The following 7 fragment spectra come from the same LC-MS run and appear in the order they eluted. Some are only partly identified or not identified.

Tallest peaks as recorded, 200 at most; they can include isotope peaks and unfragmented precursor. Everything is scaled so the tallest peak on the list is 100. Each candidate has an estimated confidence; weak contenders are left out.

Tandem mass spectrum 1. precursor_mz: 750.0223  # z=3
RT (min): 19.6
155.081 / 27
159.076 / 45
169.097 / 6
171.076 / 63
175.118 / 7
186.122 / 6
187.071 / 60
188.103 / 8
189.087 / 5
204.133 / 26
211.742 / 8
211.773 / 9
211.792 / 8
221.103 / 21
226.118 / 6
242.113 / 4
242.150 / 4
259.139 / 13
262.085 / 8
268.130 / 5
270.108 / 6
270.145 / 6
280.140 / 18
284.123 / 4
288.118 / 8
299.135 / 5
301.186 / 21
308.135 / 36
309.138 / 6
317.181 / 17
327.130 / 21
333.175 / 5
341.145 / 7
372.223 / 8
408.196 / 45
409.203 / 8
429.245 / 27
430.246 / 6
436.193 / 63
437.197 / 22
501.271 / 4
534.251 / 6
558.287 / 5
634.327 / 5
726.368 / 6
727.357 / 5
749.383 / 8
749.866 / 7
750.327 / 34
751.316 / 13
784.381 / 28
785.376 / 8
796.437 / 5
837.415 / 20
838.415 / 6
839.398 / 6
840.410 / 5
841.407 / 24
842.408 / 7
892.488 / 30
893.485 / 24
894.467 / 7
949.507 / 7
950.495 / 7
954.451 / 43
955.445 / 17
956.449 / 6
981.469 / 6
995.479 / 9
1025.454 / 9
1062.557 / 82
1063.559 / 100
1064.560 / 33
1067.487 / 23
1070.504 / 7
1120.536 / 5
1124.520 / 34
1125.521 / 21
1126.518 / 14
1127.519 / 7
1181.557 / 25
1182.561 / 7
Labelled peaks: a2 = 159.08, b2 = 187.07, internal-GPA = 226.12, internal-P[Oxidation]GP = 268.13, b3-H2O = 270.11, internal-VGP[Oxidation] = 270.15, internal-GP[Oxidation]P[Oxidation] = 284.12, b3 = 288.12, b4-H2O = 327.13, y3 = 333.18, internal-GP[Oxidation]P[Oxidation]G = 341.15, y5 = 501.27, y11²⁺ = 534.25, y6 = 558.29, y8 = 784.38, b9 = 839.40, y9 = 841.41, y9 13C = 842.41, y10 = 954.45, b11 = 1025.45, y11 = 1067.49, b12 = 1124.52, b12 13C = 1125.52, b12 13C2 = 1126.52, b12 13C3 = 1127.52, b13 = 1181.56, b13 13C = 1182.56
Putative IDs:
1. GETGPAGRP[Oxidation]GEVGP[Oxidation]P[Oxidation]GP[Oxidation]P[Oxidation]GPAGEK (65%)
2. GETGP[Oxidation]AGRPGEVGP[Oxidation]P[Oxidation]GP[Oxidation]P[Oxidation]GPAGEK (5%)

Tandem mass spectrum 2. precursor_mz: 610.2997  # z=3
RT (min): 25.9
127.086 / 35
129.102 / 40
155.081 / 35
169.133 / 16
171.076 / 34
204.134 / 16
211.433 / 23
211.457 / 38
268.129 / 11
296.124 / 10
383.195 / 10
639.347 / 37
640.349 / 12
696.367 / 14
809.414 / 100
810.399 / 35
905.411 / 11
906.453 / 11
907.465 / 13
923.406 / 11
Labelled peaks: internal-GP-CO = 127.09, a2 = 129.10, internal-GP = 155.08, internal-GP[Oxidation] = 171.08, y2 = 204.13, internal-P[Oxidation]GP = 268.13, b4 = 383.20, y7 = 639.35, y7 13C = 640.35, y8 = 696.37, y9 = 809.41, b11-H2O = 905.41, y10 = 906.45, b11 = 923.41
Putative IDs:
1. VGP[Oxidation]P[Oxidation]GPSGNAGPP[Oxidation]GPP[Oxidation]GPAGK (15%)
2. VGPP[Oxidation]GP[Oxidation]SGNAGPP[Oxidation]GPP[Oxidation]GPAGK (15%)

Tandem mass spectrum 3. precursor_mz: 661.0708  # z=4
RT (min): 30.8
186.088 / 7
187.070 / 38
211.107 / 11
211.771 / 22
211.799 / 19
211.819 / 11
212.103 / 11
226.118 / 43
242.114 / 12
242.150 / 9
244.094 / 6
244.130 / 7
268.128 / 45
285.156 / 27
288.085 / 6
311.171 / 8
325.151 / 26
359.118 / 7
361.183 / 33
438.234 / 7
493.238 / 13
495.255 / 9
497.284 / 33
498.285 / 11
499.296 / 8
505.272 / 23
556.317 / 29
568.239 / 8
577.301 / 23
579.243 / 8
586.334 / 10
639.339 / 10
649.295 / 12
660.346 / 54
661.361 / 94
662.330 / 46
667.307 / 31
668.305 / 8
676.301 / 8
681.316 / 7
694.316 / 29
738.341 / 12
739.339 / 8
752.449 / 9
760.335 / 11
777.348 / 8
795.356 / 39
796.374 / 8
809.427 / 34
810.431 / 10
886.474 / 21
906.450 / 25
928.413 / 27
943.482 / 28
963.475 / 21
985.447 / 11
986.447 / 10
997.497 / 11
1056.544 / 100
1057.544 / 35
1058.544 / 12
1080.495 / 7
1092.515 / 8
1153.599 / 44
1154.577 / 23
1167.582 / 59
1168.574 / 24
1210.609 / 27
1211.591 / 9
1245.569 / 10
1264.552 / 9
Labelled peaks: b2 = 187.07, internal-GGP = 212.10, internal-AGP = 226.12, internal-SGP = 242.11, b3 = 244.09, internal-GPP[Oxidation] = 268.13, internal-QGV = 285.16, internal-GGPP[Oxidation] = 325.15, y3 = 361.18, internal-PP[Oxidation]GVA = 438.23, internal-PAGPP[Oxidation]G = 493.24, internal-PP[Oxidation]GVAG = 495.26, b7 = 568.24, y11²⁺ = 577.30, b8-H2O = 649.30, b8 = 667.31, b8 13C = 668.31, b9 = 738.34, b9 13C = 739.34, b10-H2O = 777.35, b10 = 795.36, y8 = 886.47, y9 = 943.48, y10 = 1056.54, y10 13C = 1057.54, y10 13C2 = 1058.54, y11 = 1153.60, y12 = 1210.61, b16-H2O = 1245.57
Putative IDs:
1. GEGGPP[Oxidation]GVAGPP[Oxidation]GGSGPAGPP[Oxidation]GP[Oxidation]QGVKGER (35%)

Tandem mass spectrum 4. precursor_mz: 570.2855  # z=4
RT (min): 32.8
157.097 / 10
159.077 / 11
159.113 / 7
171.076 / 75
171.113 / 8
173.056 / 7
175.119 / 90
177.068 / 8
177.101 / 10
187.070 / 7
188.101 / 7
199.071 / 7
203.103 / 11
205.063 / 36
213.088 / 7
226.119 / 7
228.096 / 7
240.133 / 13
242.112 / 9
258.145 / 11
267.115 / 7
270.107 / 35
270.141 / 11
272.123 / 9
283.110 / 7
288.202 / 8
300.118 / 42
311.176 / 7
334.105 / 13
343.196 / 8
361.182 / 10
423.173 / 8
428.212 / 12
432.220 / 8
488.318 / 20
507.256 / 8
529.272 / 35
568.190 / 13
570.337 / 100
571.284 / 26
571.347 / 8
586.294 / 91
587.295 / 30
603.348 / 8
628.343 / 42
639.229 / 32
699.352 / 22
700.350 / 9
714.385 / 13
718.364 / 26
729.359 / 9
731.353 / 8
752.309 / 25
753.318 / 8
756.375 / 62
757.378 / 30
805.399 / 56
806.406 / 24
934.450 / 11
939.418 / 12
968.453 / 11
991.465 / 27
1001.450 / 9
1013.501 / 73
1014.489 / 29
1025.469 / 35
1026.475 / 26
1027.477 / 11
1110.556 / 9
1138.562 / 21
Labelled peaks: y1 = 175.12, internal-GPA = 226.12, b3 = 242.11, internal-P[Oxidation]GE = 300.12, y3 = 361.18, internal-P[Oxidation]GEK = 428.21, y4 = 432.22, y10²⁺ = 507.26, y5 = 529.27, y6 = 586.29, y6 13C = 587.30, y7 = 714.39, b16²⁺ = 718.36, b8 = 756.38, b8 13C = 757.38, y10 = 1013.50
Putative IDs:
1. GAP[Oxidation]GFRGPAGPNGIP[Oxidation]GEKGPAGER (30%)

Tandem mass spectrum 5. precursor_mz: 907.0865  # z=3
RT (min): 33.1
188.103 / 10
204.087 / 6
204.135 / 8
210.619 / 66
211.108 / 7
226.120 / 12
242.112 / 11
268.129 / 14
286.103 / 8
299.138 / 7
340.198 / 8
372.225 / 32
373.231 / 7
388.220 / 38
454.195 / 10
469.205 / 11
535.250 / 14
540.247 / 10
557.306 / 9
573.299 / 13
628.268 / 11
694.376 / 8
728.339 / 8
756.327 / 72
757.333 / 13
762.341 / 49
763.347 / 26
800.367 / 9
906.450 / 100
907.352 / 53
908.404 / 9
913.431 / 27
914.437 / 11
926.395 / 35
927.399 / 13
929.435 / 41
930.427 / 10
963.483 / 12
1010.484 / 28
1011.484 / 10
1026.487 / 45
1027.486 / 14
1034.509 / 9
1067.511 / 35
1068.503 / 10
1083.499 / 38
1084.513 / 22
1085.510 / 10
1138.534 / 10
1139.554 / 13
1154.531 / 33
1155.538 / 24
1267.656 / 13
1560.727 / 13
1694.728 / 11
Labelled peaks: internal-PP[Oxidation] = 211.11, internal-GPA = 226.12, b3 = 242.11, internal-P[Oxidation]GP = 268.13, internal-P[Oxidation]GD = 286.10, b4 = 299.14, y4 = 388.22, internal-PP[Oxidation]GAD = 454.20, internal-P[Oxidation]GPP[Oxidation]GP = 535.25, y6 = 573.30, internal-P[Oxidation]GDRGE = 628.27, b8 = 756.33, b8 13C = 757.33, b10 = 926.40, b10 13C = 927.40, y10 = 929.44, y11 = 1026.49, y11 13C = 1027.49, y12 = 1083.50, y13 = 1154.53, y13 13C = 1155.54
Putative IDs:
1. GAP[Oxidation]GDRGEP[Oxidation]GPP[Oxidation]GPAGFAGPP[Oxidation]GADGQP[Oxidation]GAK (25%)

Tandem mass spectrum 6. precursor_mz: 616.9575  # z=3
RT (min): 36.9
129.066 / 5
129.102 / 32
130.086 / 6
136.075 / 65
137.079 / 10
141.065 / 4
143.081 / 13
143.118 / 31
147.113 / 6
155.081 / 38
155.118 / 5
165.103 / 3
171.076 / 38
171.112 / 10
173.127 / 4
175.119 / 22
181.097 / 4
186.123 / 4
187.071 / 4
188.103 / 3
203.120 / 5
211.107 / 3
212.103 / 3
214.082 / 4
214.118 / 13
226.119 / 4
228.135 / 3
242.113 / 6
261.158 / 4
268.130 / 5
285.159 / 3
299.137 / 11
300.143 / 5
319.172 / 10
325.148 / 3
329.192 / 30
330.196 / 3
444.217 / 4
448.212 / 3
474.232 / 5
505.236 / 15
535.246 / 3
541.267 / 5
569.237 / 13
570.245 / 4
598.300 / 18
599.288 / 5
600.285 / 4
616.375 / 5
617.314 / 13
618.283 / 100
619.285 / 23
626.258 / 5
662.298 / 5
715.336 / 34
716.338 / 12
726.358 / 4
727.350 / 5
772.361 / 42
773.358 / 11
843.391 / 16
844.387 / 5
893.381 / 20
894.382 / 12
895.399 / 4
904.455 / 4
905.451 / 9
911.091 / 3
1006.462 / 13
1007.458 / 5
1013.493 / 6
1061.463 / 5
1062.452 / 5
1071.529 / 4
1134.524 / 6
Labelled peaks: b2 = 155.08, y1 = 175.12, internal-AGP = 226.12, b3 = 268.13, y3 = 319.17, b4 = 325.15, y4 = 448.21, y5 = 505.24, b6 = 569.24, b6 13C = 570.25, b7 = 626.26, y7 = 715.34, y7 13C = 716.34, y8 = 772.36, y8 13C = 773.36, y9 = 843.39, y9 13C = 844.39, b10 = 893.38, b10 13C = 894.38, b11 = 1006.46, b11 13C = 1007.46, y11 = 1013.49, b13 = 1134.52
Putative IDs:
1. GPP[Oxidation]GPM[Oxidation]GPP[Oxidation]GLAGPP[Oxidation]GESGR (30%)
2. GPP[Oxidation]GP[Oxidation]MGPP[Oxidation]GLAGPP[Oxidation]GESGR (25%)

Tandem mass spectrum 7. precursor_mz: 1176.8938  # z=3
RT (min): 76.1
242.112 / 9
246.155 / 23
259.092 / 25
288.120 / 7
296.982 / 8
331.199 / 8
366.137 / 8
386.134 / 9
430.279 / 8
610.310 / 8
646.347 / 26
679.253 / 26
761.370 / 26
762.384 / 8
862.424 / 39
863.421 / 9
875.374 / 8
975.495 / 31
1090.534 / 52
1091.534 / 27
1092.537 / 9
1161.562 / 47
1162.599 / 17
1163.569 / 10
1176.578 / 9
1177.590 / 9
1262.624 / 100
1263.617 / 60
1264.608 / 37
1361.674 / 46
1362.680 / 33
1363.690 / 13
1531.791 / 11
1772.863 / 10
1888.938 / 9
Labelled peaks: internal-GPS = 242.11, y2 = 246.16, internal-EE = 259.09, internal-TAN[Deamidated] = 288.12, y4 = 430.28, y6 = 646.35, b6 = 679.25, y7 = 761.37, y8 = 862.42, y8 13C = 863.42, b8 = 875.37, y9 = 975.50, y10 = 1090.53, y10 13C = 1091.53, y10 13C2 = 1092.54, y11 = 1161.56, y12 = 1262.62, y12 13C = 1263.62, y13 = 1361.67, y13 13C = 1362.68, y13 13C2 = 1363.69, y15 = 1531.79
Putative IDs:
1. GFEESEPVSGSFTTALDGPSGLVTAN[Deamidated]ITDSEALAR with an M+2 precursor (90%)

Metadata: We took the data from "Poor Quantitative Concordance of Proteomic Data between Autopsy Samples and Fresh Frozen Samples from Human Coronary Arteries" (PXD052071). The analysed material came from Homo sapiens. Recorded for this sample: material: left anterior descending coronary artery, proximal segment. Proteolytic enzyme: trypsin. Fragmentation was carried out by HCD, with Q Exactive HF as the instrument.